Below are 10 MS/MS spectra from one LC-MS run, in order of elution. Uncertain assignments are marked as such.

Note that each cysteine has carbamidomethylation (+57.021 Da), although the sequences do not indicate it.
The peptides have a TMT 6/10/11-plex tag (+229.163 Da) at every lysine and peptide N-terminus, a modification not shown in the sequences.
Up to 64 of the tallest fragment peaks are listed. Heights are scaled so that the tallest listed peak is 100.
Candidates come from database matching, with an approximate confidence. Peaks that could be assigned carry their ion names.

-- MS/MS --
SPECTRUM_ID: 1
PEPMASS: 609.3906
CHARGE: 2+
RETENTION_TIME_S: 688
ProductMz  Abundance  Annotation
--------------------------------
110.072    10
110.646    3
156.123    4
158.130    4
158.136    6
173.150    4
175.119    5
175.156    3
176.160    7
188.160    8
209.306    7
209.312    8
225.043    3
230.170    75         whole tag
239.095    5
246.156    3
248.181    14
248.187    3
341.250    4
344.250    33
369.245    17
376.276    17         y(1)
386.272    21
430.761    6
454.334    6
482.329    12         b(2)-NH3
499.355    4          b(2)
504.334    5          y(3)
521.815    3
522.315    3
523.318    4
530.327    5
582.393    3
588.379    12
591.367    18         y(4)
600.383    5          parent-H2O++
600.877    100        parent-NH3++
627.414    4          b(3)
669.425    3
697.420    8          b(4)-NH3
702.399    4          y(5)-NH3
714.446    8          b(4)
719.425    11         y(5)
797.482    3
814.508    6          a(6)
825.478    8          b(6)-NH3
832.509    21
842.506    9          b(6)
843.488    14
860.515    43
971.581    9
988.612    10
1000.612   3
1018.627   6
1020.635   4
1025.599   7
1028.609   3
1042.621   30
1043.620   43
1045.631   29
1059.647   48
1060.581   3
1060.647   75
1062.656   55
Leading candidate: IRQSGAK - 0.45 / RIQSGAK - 0.40
The order of two neighbouring residues is in doubt.

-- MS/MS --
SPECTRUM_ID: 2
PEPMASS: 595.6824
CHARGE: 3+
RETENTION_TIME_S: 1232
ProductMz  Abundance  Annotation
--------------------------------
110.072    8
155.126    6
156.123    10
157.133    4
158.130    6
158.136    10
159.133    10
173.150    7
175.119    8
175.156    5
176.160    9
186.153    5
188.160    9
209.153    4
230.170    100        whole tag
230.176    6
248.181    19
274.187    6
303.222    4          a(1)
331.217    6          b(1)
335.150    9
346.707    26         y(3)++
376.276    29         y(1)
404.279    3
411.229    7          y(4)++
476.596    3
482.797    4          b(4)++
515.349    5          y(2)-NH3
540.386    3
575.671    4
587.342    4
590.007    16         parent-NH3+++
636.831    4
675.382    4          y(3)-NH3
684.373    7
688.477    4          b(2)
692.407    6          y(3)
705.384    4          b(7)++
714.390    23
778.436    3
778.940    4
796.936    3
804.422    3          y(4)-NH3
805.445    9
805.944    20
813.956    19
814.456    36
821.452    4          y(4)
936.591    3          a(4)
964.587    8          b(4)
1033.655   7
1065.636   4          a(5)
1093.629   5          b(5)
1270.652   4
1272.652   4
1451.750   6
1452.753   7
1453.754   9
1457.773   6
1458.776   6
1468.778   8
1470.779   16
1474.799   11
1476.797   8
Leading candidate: TKFEECRK - 0.99
Precursor error: +1.7 ppm; Bond coverage: 5 of 7; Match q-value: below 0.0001

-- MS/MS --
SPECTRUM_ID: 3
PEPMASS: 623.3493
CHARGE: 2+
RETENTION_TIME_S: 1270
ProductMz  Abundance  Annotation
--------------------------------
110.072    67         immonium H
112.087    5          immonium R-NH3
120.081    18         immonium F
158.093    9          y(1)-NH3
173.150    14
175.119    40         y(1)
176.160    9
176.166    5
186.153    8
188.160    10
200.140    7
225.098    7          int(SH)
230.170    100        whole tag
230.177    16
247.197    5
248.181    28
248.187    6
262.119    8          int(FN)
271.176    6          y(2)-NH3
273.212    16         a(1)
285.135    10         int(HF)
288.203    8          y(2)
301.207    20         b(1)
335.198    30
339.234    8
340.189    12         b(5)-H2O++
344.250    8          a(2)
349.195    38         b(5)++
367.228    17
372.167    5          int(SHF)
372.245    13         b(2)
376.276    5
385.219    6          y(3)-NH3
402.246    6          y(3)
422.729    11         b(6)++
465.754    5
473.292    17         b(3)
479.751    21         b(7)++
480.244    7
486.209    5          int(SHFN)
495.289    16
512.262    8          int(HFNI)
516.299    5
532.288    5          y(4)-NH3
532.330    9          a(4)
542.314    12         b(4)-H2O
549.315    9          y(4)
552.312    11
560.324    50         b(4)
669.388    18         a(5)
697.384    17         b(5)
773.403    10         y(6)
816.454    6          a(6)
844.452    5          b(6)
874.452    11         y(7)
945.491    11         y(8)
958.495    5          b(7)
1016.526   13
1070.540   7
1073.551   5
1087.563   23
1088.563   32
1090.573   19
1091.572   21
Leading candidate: AATSHFNIR - 0.99
Precursor error: +1.0 ppm; Bond coverage: 8 of 8; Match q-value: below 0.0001

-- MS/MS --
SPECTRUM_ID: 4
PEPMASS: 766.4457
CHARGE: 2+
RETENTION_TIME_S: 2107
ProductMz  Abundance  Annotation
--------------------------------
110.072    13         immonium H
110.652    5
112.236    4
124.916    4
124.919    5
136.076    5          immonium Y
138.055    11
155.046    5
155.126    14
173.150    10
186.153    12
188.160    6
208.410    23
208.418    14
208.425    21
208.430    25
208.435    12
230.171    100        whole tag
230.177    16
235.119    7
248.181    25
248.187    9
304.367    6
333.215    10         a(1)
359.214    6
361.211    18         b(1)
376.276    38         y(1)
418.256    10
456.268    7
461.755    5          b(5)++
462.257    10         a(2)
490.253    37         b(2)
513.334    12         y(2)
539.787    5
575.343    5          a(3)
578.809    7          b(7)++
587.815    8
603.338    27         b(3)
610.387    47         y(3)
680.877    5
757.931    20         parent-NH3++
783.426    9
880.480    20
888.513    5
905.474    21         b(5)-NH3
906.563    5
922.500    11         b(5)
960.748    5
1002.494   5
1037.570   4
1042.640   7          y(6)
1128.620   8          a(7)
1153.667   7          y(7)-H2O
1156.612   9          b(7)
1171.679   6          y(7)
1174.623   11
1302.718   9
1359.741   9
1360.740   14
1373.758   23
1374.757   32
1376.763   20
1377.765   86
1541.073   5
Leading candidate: MEIYRPHK - 0.99
Precursor error: +1.4 ppm; Bond coverage: 6 of 7; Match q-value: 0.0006

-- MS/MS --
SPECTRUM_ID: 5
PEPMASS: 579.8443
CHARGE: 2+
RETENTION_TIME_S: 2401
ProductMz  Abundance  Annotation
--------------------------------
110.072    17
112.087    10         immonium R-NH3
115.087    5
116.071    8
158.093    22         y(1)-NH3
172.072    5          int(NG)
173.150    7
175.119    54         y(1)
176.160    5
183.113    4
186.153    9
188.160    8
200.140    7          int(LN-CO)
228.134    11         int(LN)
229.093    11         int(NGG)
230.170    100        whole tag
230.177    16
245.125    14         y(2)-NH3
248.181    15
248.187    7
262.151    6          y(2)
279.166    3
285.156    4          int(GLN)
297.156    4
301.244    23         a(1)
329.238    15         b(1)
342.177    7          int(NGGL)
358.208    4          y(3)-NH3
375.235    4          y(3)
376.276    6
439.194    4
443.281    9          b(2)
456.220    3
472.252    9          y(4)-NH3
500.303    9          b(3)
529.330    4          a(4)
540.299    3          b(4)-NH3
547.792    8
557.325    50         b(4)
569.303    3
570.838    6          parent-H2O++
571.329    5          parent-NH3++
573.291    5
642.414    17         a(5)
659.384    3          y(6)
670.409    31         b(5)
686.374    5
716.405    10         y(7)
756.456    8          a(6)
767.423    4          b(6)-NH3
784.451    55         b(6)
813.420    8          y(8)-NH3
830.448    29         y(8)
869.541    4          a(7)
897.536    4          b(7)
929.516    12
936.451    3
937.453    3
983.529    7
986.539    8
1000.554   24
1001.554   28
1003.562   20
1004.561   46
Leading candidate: VNGGLNLSR - 0.99
Precursor error: +1.8 ppm; Bond coverage: 8 of 8; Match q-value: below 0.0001

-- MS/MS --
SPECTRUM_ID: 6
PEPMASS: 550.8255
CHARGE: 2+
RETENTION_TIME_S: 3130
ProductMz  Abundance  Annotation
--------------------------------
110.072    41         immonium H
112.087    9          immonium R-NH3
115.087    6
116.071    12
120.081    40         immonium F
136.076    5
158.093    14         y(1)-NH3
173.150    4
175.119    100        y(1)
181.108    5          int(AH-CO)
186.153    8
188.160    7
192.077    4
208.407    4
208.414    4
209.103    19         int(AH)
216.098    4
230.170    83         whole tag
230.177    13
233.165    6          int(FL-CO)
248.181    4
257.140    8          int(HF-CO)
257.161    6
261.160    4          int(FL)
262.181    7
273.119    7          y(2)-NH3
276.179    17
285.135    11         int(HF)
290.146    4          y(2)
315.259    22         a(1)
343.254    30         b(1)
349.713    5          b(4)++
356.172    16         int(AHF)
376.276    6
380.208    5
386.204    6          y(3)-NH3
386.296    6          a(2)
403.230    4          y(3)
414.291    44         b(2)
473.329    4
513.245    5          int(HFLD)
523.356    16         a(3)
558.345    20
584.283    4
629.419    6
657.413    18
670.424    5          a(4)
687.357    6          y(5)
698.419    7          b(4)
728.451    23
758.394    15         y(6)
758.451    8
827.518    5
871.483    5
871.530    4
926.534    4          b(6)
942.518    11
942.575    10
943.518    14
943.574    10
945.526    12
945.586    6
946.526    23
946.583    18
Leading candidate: IAHFLDR - 0.95
Precursor error: +2.1 ppm; Bond coverage: 5 of 6; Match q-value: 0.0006
Likely co-fragmented peptide: LTNVAVVR/2 at m/z 550.85, with b(3) 558.345, b(4) 657.413, b(5) 728.451, y(7) 758.451, b(6) 827.518

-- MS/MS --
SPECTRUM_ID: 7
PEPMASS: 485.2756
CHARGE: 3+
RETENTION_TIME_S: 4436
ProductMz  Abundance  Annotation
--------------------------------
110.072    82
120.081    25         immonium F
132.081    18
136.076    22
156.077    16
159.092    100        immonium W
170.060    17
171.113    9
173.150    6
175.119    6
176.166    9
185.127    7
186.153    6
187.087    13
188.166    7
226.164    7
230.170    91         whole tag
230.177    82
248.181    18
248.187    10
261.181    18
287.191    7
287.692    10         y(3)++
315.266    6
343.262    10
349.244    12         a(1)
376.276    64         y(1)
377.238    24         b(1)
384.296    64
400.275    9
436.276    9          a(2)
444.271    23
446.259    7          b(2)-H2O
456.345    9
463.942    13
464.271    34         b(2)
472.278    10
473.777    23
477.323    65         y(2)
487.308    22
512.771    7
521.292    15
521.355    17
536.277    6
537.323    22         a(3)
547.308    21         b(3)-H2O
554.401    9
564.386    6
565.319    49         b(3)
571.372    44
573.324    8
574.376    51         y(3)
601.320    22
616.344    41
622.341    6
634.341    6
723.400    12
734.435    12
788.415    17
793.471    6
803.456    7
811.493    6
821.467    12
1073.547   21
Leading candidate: FSTWEPTK - 0.98
Precursor error: +2.1 ppm; Bond coverage: 6 of 7; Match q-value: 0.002

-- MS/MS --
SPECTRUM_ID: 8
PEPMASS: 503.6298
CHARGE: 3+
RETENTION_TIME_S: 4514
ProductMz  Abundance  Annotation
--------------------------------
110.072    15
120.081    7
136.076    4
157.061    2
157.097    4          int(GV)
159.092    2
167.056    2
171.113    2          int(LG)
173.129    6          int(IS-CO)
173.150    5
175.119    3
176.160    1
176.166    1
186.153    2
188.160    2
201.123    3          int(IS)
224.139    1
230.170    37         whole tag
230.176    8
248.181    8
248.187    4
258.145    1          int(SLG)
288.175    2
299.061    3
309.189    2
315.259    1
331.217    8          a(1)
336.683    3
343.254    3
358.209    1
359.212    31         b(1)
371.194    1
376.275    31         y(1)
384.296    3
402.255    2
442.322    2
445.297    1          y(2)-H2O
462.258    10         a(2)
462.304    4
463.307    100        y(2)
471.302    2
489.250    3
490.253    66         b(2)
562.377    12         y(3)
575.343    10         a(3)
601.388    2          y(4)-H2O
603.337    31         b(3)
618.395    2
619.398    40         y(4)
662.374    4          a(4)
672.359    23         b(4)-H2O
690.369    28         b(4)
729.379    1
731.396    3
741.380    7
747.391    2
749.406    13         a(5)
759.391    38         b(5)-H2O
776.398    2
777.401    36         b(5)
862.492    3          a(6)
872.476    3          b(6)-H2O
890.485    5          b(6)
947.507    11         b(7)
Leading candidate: EMISSLGVSK - 0.99
Precursor error: -0.7 ppm; Bond coverage: 9 of 9; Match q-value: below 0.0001

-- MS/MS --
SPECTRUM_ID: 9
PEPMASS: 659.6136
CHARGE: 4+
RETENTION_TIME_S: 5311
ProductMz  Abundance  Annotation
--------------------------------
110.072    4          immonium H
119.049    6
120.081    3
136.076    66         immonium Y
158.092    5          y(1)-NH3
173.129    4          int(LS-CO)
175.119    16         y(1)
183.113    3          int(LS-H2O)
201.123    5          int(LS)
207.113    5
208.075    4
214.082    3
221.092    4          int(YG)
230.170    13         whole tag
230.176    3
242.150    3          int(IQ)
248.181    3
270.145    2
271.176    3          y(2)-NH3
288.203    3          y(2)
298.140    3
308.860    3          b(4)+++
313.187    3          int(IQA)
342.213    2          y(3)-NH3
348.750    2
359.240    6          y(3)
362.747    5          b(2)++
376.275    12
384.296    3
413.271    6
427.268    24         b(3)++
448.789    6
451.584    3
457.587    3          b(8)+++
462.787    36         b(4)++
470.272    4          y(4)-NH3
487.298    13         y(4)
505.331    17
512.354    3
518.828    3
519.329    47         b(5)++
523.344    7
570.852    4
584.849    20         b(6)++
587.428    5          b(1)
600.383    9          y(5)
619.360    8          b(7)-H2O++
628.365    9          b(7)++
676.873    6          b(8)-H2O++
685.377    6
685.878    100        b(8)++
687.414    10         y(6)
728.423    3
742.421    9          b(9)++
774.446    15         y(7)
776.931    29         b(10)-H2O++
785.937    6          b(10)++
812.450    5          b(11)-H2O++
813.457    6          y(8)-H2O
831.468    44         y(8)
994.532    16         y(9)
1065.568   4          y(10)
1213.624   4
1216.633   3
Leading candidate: KHEALMSDLSAYGSSIQALR - 0.99
Precursor error: +1.8 ppm; Bond coverage: 19 of 19; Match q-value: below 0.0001

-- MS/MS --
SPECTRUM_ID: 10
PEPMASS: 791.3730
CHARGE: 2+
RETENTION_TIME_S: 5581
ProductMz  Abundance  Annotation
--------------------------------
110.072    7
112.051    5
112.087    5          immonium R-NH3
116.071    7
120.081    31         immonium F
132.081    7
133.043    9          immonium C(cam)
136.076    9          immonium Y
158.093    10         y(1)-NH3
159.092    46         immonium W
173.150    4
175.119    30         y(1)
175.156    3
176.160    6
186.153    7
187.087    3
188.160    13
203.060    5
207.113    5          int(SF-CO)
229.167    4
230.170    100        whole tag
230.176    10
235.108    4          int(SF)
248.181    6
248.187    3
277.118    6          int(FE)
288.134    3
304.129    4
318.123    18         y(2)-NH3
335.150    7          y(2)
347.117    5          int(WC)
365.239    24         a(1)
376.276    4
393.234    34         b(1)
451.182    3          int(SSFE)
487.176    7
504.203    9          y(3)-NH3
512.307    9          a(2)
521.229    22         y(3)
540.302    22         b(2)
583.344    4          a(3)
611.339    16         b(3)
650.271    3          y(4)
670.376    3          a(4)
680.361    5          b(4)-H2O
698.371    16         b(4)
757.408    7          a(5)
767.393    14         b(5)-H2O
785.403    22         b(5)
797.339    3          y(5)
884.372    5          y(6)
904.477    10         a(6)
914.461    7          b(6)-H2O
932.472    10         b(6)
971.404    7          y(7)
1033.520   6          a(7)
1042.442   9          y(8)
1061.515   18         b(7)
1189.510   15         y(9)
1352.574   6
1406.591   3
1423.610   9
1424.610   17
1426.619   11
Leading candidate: YFASSFEWCR - 0.99
Precursor error: +1.9 ppm; Bond coverage: 9 of 9; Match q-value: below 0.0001

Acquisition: The specimen is from Homo sapiens. Digestion: trypsin. Instrument and fragmentation method: Q Exactive HF, HCD.